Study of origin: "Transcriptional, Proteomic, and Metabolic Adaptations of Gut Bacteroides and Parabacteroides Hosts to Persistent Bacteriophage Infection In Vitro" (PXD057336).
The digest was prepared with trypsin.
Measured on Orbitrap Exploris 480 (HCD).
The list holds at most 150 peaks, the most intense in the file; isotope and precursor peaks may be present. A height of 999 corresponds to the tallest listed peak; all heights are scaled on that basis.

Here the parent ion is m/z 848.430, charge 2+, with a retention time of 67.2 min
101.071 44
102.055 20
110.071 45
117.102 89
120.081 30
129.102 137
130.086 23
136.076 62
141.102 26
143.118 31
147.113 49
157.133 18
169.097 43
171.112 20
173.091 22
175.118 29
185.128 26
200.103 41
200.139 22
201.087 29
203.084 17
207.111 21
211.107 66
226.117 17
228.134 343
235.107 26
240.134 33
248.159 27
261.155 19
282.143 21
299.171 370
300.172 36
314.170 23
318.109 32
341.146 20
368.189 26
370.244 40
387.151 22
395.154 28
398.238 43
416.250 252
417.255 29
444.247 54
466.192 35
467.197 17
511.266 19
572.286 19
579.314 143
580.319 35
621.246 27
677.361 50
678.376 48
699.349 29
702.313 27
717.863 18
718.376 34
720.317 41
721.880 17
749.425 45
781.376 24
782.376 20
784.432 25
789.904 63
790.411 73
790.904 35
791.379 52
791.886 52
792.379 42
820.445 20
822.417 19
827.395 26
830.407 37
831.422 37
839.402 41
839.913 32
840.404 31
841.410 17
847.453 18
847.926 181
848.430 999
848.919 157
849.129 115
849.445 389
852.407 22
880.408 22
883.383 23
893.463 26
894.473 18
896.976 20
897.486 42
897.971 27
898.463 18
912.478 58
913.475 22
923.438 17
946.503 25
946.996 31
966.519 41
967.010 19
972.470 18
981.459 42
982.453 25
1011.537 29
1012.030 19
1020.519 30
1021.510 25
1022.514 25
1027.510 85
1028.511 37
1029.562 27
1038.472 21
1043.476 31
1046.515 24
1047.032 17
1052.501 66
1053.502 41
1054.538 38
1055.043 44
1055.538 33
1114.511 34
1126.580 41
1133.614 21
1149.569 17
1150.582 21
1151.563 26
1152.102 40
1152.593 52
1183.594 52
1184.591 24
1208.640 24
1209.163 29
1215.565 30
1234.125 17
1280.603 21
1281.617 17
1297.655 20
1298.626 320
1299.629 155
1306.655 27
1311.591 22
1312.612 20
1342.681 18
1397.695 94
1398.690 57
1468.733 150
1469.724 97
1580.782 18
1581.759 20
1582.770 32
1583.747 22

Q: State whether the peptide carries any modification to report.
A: Affirmative: deamidation on N5.

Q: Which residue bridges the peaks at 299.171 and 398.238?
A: With a residue mass of 99.068, valine (V) matches the gap of 99.067.

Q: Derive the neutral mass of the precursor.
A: The value is 1694.845 Da, the product of (m/z − 1.00728) and 2.

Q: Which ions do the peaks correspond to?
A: prec 2+ (848.430); b3 (299.171); b2 (228.134); y12 (1298.626); y4 (416.250); y12 isotope (1299.629); y14 (1468.733); y5 (579.314); y1-H2O (129.102); y14 isotope (1469.724); y13 (1397.695); y9 (1027.510); b2-NH3 (211.107); immonium Y (136.076); y8 (912.478); y13 isotope (1398.690); y11 (1183.594); y1 (147.113); y6 (678.376); y7 (749.425); immonium Q (101.071); int(PA) (169.097); b4 (398.238); int(QA) (200.103); y10 (1126.580); a4 (370.244); y9 isotope (1028.511); b3 isotope (300.172); y5 isotope (580.319); int(AV-CO) (143.118); y13 2+ (699.349); y4 isotope (417.255); y2 (248.159); int(PA-CO) (141.102); int(YA) (235.107); y11 isotope (1184.591); y1-NH3 (130.086); int(AT) (173.091); y8 isotope (913.475); a2 (200.139); int(N(+0.98)GVD) (387.151); b12 (1280.603); b3-NH3 (282.143); int(YA-CO) (207.111); int(AV) (171.112); b12 isotope (1281.617)

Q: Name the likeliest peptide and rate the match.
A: VQAVN(+0.98)GVDYAVYPATK
Est. probability: 99%